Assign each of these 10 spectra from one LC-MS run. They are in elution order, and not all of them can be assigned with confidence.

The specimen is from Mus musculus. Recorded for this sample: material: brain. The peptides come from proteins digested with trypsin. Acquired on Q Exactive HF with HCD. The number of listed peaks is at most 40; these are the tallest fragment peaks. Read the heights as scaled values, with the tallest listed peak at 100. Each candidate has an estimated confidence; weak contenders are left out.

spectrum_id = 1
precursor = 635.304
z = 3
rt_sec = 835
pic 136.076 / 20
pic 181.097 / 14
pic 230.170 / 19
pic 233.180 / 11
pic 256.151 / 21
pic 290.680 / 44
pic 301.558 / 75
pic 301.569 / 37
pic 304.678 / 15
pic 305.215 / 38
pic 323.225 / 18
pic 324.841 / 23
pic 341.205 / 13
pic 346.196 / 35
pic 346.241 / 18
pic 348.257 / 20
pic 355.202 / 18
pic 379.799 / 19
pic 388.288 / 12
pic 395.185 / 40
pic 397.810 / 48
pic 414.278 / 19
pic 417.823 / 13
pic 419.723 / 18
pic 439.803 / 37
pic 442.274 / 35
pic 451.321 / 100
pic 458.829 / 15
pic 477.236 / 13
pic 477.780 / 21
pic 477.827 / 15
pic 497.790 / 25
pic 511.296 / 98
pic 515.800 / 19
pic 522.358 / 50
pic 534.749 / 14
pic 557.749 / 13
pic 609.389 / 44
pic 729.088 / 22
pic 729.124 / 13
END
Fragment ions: 451.321 = y1 | 511.296 = b2-H3PO4 | 522.358 = y2 | 609.389 = y3 | 395.185 = b4-H2O 2+ | 305.215 = tag ion | 442.274 = b1 | 256.151 = b2-H3PO4 2+ | 414.278 = a1 | 355.202 = b4-H3PO4 2+ | 419.723 = b5-H3PO4 2+ | 304.678 = b3-H3PO4 2+ | 534.749 = b7-H3PO4 2+ | 477.236 = b6-H3PO4 2+
Rank 1: (+304.21)-HS(+79.97)PTEDDESAK(+304.21), probability 0.99
PTMs: a TMTpro tag on the N-terminus, phosphorylation on S2 and a TMTpro tag on K11 | Monoisotopic mass: 1902.8857 Da | Bonds covered: 4 of 10 | Source protein: Microtubule-associated protein 1B (Map1b, P14873) | Residues the ladder does not order: S2-E8

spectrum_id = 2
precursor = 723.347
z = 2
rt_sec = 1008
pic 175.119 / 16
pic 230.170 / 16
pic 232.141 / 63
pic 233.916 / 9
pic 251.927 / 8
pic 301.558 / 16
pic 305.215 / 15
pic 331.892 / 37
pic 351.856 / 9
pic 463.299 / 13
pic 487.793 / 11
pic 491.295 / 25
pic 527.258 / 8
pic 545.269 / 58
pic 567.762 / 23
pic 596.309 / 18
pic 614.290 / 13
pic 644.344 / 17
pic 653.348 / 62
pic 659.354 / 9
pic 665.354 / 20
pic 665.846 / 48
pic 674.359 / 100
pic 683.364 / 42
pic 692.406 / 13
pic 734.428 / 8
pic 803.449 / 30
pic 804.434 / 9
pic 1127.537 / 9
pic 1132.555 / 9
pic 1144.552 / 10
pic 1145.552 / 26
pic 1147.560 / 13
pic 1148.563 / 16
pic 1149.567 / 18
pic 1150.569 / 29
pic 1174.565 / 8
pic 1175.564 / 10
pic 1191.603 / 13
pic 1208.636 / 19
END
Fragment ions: 674.359 = prec-H3PO4 2+ | 232.141 = y2 | 545.269 = y5 | 803.449 = b4-H3PO4 | 491.295 = b1 | 175.119 = y1 | 305.215 = tag ion | 614.290 = y6-H3PO4 | 463.299 = a1 | 734.428 = b3 | 527.258 = y5-H2O
Rank 1: (+304.21)-WSRS(+79.97)PSEGR, probability 0.95
PTMs: a TMTpro tag on the N-terminus and phosphorylation on S4 | Monoisotopic mass: 1444.6785 Da | Bonds covered: 5 of 8 | Source protein: Voltage-dependent P/Q-type calcium channel subunit alpha-1A (Cacna1a, P97445) | Residues the ladder does not order: S2-R3, P5-E7

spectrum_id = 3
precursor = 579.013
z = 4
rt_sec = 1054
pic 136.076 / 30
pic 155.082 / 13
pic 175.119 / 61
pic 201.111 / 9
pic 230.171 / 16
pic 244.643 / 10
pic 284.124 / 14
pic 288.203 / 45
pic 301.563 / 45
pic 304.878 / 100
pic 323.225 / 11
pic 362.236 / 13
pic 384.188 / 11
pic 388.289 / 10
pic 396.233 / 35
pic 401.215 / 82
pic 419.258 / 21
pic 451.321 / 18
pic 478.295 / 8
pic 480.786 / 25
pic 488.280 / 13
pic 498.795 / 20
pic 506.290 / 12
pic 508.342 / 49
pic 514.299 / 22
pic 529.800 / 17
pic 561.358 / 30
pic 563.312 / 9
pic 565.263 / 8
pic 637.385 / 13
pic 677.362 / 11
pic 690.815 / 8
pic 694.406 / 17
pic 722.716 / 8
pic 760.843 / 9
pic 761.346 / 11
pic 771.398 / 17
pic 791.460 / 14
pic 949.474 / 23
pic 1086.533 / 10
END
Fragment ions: 401.215 = y3 | 175.119 = y1 | 136.076 = immonium Y | 949.474 = y9 | 514.299 = y4 | 419.258 = b2 | 362.236 = b1 | 488.280 = b3-H2O | 506.290 = b3 | 384.188 = y3-NH3 | 677.362 = y5 | 1086.533 = y10 | 201.111 = y3 2+ | 563.312 = b4 | 565.263 = b10-H3PO4 2+ | 478.295 = a3 | 690.815 = b13-H3PO4 2+
Rank 1: (+304.21)-GGSGGS(+79.97)TDSHHGGASYIPER, probability 0.45 / (+304.21)-GGSGGSTDS(+79.97)HHGGASYIPER, probability 0.30 / (+304.21)-GGSGGST(+79.97)DSHHGGASYIPER, probability 0.20
Same sequence; the site is what is uncertain.
Source protein: SH3 and multiple ankyrin repeat domains protein 1 (Shank1, D3YZU1)

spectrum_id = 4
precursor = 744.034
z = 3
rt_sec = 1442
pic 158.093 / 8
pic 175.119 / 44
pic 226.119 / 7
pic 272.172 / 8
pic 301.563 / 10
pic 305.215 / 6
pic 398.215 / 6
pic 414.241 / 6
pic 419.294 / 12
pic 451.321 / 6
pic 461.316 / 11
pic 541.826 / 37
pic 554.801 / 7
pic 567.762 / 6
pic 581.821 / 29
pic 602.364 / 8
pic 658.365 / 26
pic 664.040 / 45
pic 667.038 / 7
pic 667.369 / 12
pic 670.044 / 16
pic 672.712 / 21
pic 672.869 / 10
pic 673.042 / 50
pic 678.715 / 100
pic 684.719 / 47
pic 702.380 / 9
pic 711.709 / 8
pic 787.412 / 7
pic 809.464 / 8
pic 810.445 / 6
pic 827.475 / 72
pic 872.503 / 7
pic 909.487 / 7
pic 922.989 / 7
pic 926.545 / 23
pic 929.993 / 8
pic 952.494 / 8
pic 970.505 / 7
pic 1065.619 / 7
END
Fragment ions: 827.475 = y7 | 175.119 = y1 | 541.826 = y9 2+ | 926.545 = y8 | 461.316 = b1 | 702.380 = y12-H3PO4 2+ | 158.093 = y1-NH3 | 809.464 = y7-H2O | 602.364 = y5 | 1065.619 = y9-NH3 | 810.445 = y7-NH3 | 305.215 = tag ion | 414.241 = y7 2+
Rank 1: (+304.21)-RS(+79.97)TS(+79.97)HDRVPQSVQIR, probability 0.40 / (+304.21)-RST(+79.97)S(+79.97)HDRVPQSVQIR, probability 0.35 / (+304.21)-RS(+79.97)T(+79.97)SHDRVPQSVQIR, probability 0.20
Same sequence; the site is what is uncertain.
Source protein: Rho GTPase-activating protein 21 (Arhgap21, Q6DFV3)

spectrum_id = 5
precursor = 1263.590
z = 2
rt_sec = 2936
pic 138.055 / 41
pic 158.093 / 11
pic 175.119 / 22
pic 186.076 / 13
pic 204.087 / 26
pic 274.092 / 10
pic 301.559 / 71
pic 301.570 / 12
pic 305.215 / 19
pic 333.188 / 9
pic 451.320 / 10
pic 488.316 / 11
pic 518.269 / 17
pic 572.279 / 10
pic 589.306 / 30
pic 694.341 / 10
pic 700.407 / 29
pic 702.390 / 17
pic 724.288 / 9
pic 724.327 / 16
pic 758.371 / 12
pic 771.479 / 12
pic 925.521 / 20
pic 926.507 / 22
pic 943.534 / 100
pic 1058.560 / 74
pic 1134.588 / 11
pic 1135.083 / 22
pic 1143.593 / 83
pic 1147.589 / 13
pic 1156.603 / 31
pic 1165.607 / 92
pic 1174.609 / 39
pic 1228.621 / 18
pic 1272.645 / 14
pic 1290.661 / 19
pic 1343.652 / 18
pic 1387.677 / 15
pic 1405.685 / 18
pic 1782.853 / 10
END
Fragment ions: 943.534 = y9 | 1058.560 = y10 | 589.306 = y6 | 175.119 = y1 | 926.507 = y9-NH3 | 925.521 = y9-H2O | 305.215 = tag ion | 518.269 = y5 | 702.390 = y7 | 158.093 = y1-NH3 | 572.279 = y6-NH3 | 333.188 = y3
Rank 1: (+304.21)-SRTS(+79.97)VQT(+79.97)EDDQLIAGQSAR, probability 0.20 / (+304.21)-S(+79.97)RTS(+79.97)VQTEDDQLIAGQSAR, probability 0.15 / (+304.21)-S(+79.97)RTSVQT(+79.97)EDDQLIAGQSAR, probability 0.15 / (+304.21)-SRT(+79.97)S(+79.97)VQTEDDQLIAGQSAR, probability 0.15
Same sequence; the site is what is uncertain.

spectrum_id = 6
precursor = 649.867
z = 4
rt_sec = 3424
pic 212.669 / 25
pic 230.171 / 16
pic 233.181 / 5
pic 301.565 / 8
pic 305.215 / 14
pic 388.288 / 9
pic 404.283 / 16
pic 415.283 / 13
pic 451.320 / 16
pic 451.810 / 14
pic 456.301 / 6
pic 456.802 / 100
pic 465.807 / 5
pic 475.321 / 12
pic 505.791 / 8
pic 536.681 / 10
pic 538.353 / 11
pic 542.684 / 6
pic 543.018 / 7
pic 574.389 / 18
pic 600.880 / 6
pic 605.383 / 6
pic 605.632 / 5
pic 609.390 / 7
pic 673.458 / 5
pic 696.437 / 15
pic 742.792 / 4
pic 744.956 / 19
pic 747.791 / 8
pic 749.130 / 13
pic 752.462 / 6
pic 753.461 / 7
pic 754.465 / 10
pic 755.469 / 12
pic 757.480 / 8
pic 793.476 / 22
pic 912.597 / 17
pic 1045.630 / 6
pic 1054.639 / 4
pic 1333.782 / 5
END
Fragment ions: 456.802 = b6-H3PO4 2+ | 793.476 = y5 | 744.956 = y9-H3PO4 2+ | 574.389 = b3 | 912.597 = b6-H3PO4 | 451.320 = y1 | 404.283 = b1 | 305.215 = tag ion | 415.283 = b5 2+ | 475.321 = b2 | 538.353 = y2 | 505.791 = b6 2+ | 609.390 = y3 | 673.458 = b4
Rank 1: (+304.21)-VAVVRT(+79.97)PPK(+304.21)S(+79.97)PSASK(+304.21), probability 0.99
PTMs: a TMTpro tag on the N-terminus, phosphorylation on T6, a TMTpro tag on K9, phosphorylation on S10 and a TMTpro tag on K15 | Monoisotopic mass: 2595.4372 Da | Bonds covered: 10 of 14 | Source protein: Microtubule-associated protein tau (Mapt, P10637) | Residues the ladder does not order: P7-S10, P11-S12

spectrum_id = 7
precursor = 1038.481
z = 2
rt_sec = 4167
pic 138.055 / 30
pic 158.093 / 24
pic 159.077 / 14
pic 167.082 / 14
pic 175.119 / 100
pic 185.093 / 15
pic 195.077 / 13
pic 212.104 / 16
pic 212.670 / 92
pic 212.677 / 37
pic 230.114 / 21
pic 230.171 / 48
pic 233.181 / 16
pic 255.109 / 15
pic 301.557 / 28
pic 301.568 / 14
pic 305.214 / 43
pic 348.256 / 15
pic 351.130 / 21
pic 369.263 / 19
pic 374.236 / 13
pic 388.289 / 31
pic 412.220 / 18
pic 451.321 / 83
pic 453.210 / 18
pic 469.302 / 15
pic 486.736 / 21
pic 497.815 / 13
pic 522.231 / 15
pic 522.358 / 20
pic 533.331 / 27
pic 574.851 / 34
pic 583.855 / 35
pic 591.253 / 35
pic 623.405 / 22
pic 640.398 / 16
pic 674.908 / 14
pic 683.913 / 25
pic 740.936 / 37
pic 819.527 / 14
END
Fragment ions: no assignments
Rank 1: no reliable match

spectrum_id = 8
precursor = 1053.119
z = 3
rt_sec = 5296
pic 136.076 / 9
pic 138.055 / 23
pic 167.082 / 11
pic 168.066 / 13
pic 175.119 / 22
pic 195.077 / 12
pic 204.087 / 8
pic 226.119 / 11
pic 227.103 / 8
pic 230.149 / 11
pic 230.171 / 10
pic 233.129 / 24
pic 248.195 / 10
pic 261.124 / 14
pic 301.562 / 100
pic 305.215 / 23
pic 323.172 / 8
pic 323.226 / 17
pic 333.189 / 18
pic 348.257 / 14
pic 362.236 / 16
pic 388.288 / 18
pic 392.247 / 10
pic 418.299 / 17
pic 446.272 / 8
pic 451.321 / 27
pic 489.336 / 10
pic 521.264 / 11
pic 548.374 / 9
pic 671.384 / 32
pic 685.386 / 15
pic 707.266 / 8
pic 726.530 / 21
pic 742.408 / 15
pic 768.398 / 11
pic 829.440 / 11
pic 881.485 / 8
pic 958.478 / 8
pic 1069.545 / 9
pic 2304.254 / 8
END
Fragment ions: 671.384 = y6 | 305.215 = tag ion | 175.119 = y1 | 333.189 = y3 | 362.236 = b1 | 742.408 = b5 | 685.386 = b4 | 829.440 = b6 | 136.076 = immonium Y | 1069.545 = y10-H3PO4 | 446.272 = y4 | 958.478 = b7
Rank 1: (+304.21)-GPPEGSET(+79.97)M(+15.99)PYIDESPTMS(+79.97)PQLSAR, probability 0.45 / (+304.21)-GPPEGSETM(+15.99)PYIDES(+79.97)PTMS(+79.97)PQLSAR, probability 0.20 / (+304.21)-GPPEGSET(+79.97)M(+15.99)PYIDES(+79.97)PTMSPQLSAR, probability 0.10
Same sequence; the site is what is uncertain.

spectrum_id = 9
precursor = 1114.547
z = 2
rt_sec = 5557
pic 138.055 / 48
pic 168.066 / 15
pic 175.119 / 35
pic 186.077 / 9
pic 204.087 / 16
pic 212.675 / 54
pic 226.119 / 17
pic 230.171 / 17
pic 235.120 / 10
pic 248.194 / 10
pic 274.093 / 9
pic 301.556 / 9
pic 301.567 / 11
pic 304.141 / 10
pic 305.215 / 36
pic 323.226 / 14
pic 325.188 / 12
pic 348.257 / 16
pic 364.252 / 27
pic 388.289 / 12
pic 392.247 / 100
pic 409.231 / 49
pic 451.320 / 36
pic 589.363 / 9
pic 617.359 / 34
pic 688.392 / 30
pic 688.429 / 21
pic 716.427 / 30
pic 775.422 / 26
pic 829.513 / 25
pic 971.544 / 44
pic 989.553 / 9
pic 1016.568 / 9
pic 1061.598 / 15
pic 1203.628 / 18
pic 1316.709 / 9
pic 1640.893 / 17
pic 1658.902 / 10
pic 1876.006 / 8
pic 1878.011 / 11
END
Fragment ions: 392.247 = b1 | 409.231 = y3 | 971.544 = y9-H3PO4 | 305.215 = tag ion | 175.119 = y1 | 617.359 = b3 | 688.392 = y6-H3PO4 | 716.427 = b4 | 364.252 = a1 | 775.422 = y7-H3PO4 | 829.513 = b5 | 688.429 = a4 | 226.119 = internal PQ | 1061.598 = b7-H3PO4 | 325.188 = internal PQV | 235.120 = internal PH | 589.363 = a3
Rank 1: (+304.21)-SPQVLYS(+79.97)PVSPLS(+79.97)PHR, probability 0.98
PTMs: a TMTpro tag on the N-terminus, phosphorylation on S7 and phosphorylation on S13 | Monoisotopic mass: 2227.0764 Da | Bonds covered: 6 of 15 | Source protein: Protein bassoon (Bsn, O88737) | Residues the ladder does not order: P2-Q3, Y6-S13, P14-H15

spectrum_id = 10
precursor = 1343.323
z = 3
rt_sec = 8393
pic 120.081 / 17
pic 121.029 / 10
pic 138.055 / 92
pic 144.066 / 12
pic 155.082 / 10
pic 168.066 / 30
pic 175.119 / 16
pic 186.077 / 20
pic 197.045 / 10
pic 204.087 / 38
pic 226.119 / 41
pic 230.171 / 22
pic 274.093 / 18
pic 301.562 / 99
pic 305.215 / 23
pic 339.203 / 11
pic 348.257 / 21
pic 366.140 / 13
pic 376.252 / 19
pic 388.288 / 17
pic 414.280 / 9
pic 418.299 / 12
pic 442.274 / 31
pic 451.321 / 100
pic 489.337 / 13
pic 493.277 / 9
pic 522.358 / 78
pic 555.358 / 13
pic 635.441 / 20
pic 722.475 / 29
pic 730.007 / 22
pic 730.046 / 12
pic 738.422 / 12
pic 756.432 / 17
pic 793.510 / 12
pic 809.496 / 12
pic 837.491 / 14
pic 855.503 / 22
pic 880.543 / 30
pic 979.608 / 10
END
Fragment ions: 451.321 = y1 | 522.358 = y2 | 442.274 = b1 | 880.543 = y6 | 722.475 = y4 | 305.215 = tag ion | 855.503 = b5 | 635.441 = y3 | 756.432 = b4 | 837.491 = b5-H2O | 555.358 = b2 | 738.422 = b4-H2O | 793.510 = y5 | 339.203 = internal PQL | 979.608 = y7 | 414.280 = a1
Rank 1: (+304.21)-HLSNVS(+79.97)STGSIDM(+15.99)VDS(+79.97)PQLATLADEVSASLAK(+304.21), probability 0.25 / (+304.21)-HLSNVSS(+79.97)TGSIDM(+15.99)VDS(+79.97)PQLATLADEVSASLAK(+304.21), probability 0.15 / (+304.21)-HLSNVSSTGS(+79.97)IDM(+15.99)VDS(+79.97)PQLATLADEVSASLAK(+304.21), probability 0.10 / (+304.21)-HLSNVSST(+79.97)GSIDM(+15.99)VDS(+79.97)PQLATLADEVSASLAK(+304.21), probability 0.05
Same sequence; the site is what is uncertain.